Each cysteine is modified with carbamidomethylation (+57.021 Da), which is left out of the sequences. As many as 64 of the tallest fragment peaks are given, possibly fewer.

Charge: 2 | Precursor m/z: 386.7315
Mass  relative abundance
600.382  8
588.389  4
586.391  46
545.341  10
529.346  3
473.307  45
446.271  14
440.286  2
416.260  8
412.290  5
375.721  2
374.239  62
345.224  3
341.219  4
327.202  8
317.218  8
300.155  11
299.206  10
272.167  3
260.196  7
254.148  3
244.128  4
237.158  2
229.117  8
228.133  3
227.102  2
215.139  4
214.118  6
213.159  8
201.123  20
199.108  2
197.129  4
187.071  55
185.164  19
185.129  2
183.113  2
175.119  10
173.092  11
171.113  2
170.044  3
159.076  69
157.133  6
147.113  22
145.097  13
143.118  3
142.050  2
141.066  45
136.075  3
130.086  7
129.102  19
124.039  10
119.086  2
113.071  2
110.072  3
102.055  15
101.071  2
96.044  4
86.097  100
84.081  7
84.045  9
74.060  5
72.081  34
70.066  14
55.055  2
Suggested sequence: GELVGGLK, probability 0.99
Chemical formula: C34H61N9O11
Precursor error: -0.8 ppm
Share of listed intensity explained: 69%
Bonds covered: 6 of 7
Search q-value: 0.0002
Protein's organism: Amycolatopsis mediterranei
Order not fixed by the main ion series: G1-E2
Fragment matches: 147.11 y1 | 260.20 y2 | 317.22 y3 | 374.24 y4 | 473.31 y5 | 237.16 y5(2+) | 586.39 y6 | 187.07 b2 | 300.16 b3 | 129.10 y1-18 | 130.09 y1-17 | 299.21 y3-18 | 159.08 a2 | 143.12 GL-28 internal | 171.11 GL internal | 185.16 LV-28 internal | 213.16 LV internal | 214.12 VGG internal | 228.13 GGL internal | 327.20 LVGG internal | 72.08 imm. V | 84.05 imm. E-18 | 84.08 imm. K-17 | 86.10 imm. L/I | 102.06 imm. E
Another precursor seems to contribute: TAALAGLR, charge 2, m/z 386.74; its peaks: 173.09 b2 | 175.12 y1 | 244.13 b3 | 345.22 y3 | 416.26 y4 | 529.35 y5 | 600.38 y6

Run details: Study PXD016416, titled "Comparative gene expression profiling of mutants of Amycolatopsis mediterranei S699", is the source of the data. Source species: Amycolatopsis mediterranei S699. Experimental condition: material: cells. The proteins were cleaved with trypsin. Recorded on Q Exactive.